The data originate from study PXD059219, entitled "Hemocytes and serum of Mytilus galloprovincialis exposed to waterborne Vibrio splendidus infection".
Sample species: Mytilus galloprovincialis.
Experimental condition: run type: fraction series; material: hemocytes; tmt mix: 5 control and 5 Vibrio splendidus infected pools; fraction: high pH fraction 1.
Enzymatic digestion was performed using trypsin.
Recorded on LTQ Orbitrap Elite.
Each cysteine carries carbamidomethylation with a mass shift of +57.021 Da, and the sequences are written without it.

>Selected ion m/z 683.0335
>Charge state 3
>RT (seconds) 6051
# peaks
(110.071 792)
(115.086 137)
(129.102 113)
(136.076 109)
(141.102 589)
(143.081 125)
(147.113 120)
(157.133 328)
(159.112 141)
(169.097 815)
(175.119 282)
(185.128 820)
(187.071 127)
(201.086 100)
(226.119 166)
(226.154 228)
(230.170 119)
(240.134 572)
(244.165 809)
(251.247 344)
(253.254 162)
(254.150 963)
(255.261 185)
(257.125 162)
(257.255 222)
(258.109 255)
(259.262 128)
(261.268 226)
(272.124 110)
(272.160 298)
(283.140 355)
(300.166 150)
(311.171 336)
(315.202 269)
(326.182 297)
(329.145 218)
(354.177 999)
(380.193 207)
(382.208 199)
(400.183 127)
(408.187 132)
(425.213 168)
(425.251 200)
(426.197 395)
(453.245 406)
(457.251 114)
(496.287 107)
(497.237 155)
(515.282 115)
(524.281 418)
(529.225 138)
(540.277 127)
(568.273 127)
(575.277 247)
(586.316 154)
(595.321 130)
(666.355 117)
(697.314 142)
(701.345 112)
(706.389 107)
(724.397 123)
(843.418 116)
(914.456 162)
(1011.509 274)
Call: LASVPAGGAVAAAPAAADAAEAPK (near certain)
Monoisotopic mass: 2046.0746 Da
Share of listed intensity explained: 54%
Backbone bonds with an ion: 12 of 23
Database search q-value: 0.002
Fragment assignments: 129.102 -> y1-H2O, 147.113 -> y1, 157.133 -> a2, 185.128 -> b2, 226.119 -> internal-PAG, 226.154 -> y2-H2O, 240.134 -> internal-AAP, 244.165 -> y2, 254.150 -> b3-H2O, 257.125 -> internal-AGGA, 258.109 -> internal-AAD, 272.124 -> internal-AAE, 272.160 -> b3, 283.140 -> internal-PAGG, 311.171 -> internal-AAAP, 315.202 -> y3, 329.145 -> internal-AAAD, 354.177 -> internal-PAGGA, 426.197 -> internal-PAAAD, 453.245 -> internal-PAGGAV, 497.237 -> internal-PAAADA, 515.282 -> y5, 586.316 -> y6, 701.345 -> y7, 706.389 -> b9-H2O, 724.397 -> b9, 843.418 -> y9, 914.456 -> y10, 1011.509 -> y11